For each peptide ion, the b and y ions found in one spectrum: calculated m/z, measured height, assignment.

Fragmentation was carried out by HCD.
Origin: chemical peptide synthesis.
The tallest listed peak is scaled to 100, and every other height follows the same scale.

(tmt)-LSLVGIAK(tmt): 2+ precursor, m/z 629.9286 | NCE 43
• (343.2543 82) <b1>
• (376.2757 67) <y1>
• (430.2863 100) <b2>
• (447.3128 70) <y2>
• (543.3704 66) <b3>
• (560.3969 13) <y3>
• (617.4184 62) <y4>
• (642.4388 33) <b4>
• (699.4603 48) <b5>
• (716.4868 27) <y5>
• (812.5443 17) <b6>
• (829.5709 10) <y6>
• (883.5814 9) <b7>
• (916.6029 22) <y7>

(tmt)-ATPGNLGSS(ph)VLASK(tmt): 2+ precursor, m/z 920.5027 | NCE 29
• (301.2073 37) <b1>
• (376.2757 45) <y1>
• (402.2550 100) <b2>
• (463.3078 34) <y2>
• (534.3448 28) <y3>
• (556.3292 3) <b4>
• (647.4290 24) <y4>
• (670.3721 17) <b5>
• (719.8788 6) <y12++>
• (746.4974 20) <y5>
• (770.4027 5) <y13++>
• (783.4562 21) <b6>
• (840.4777 18) <b7>
• (913.4957 4) <y6>
• (927.5097 6) <b8>
• (1057.5492 7) <y8>
• (1306.6605 4) <b11>
• (1377.6976 4) <b12>
• (1438.7504 10) <y12>

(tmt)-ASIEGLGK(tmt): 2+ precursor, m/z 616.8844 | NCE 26
• (301.2073 55) <b1>
• (302.2050 4) <y4++>
• (376.2757 17) <y1>
• (388.2393 34) <b2>
• (433.2972 55) <y2>
• (501.3234 47) <b3>
• (546.3813 15) <y3>
• (603.4027 100) <y4>
• (630.3660 91) <b4>
• (687.3875 15) <b5>
• (732.4453 56) <y5>
• (800.4716 38) <b6>
• (845.5294 21) <y6>
• (857.4930 9) <b7>
• (932.5614 55) <y7>

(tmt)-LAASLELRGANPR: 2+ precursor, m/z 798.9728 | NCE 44
• (175.1190 39) <y1>
• (272.1717 46) <y2>
• (343.2543 100) <b1>
• (392.2328 4) <y7++>
• (414.2914 76) <b2>
• (457.2518 10) <y4>
• (485.3285 40) <b3>
• (513.2961 7) <y9++>
• (514.2732 38) <y5>
• (542.3398 9) <b8++>
• (572.3605 52) <b4>
• (663.3906 4) <b11++>
• (685.4446 23) <b5>
• (783.4584 7) <y7>
• (814.4872 49) <b6>
• (912.5010 5) <y8>
• (927.5712 12) <b7>
• (1254.6913 4) <y12>
• (1422.8267 8) <b12>

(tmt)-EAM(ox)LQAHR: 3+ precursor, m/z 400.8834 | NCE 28
• (156.5926 5) <y2++>
• (175.1190 27) <y1>
• (192.1111 6) <y3++>
• (256.1404 4) <y4++>
• (312.1779 24) <y2>
• (312.6824 5) <y5++>
• (359.2128 11) <b1>
• (383.2150 100) <y3>
• (421.7187 1) <y7++>
• (430.2499 88) <b2>
• (511.2736 57) <y4>
• (577.2853 81) <b3>
• (624.3576 16) <y5>
• (690.3694 17) <b4>
• (818.4280 2) <b5>
• (889.4651 1) <b6>

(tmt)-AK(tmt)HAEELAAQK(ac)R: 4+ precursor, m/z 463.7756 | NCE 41
• (175.1190 20) <y1>
• (265.8462 21) <b3+++>
• (272.6637 1) <y4++>
• (289.5253 11) <b4+++>
• (301.2073 3) <b1>
• (329.7362 35) <b2++>
• (332.5395 28) <b5+++>
• (345.2245 12) <y2>
• (375.5536 21) <b6+++>
• (398.2657 100) <b3++>
• (413.2484 3) <b7+++>
• (433.7843 35) <b4++>
• (473.2831 21) <y3>
• (498.3055 57) <b5++>
• (544.3202 45) <y4>
• (562.8268 66) <b6++>
• (615.3573 43) <y5>
• (619.3689 7) <b7++>
• (654.8875 2) <b8++>
• (658.4652 2) <b2>
• (728.4413 8) <y6>
• (839.4880 3) <b11++>
• (857.4839 3) <y7>